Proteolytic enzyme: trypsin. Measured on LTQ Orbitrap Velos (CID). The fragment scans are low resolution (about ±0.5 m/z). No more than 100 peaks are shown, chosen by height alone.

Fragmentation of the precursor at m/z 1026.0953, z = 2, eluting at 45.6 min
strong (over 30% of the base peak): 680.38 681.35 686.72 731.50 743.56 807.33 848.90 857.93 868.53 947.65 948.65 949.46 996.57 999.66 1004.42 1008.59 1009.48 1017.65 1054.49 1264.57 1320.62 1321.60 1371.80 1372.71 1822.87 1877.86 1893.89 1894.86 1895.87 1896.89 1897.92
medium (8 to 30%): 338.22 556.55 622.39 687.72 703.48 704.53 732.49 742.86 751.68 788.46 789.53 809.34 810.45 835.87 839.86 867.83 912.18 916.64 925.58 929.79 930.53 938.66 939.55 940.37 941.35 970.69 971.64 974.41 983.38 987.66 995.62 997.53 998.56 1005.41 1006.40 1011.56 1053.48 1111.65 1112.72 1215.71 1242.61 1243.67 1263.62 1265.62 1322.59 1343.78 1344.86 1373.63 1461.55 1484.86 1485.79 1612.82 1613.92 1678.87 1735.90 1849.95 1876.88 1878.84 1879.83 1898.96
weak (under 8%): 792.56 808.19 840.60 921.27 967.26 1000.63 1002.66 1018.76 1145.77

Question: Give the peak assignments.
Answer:
y2 +YR	338.22
y5 +LQT	680.38
y6 +E	809.34
y8 +LM	1053.48
y10 +PI	1263.62
y11 +G	1320.62
b3 +[+229.1629]-SGK[+229.1629]	731.50
b4 +G	788.46
b6 +PI	998.56
b7 +L	1111.65
b7^2	556.55
b8 +M	1242.61
b9 +E	1371.80
b10 +L	1484.86
b11 +Q	1612.82
b13 +TY	1876.88
y6-17	792.56
a3	703.48
a6	970.69
y5 M+1	681.35
b3 M+1	732.49
b4 M+1	789.53
y6 M+1	810.45
b7 M+1	1112.72

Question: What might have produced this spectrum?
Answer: [+229.1629]-SGK[+229.1629]GPILMELQTYR (99%)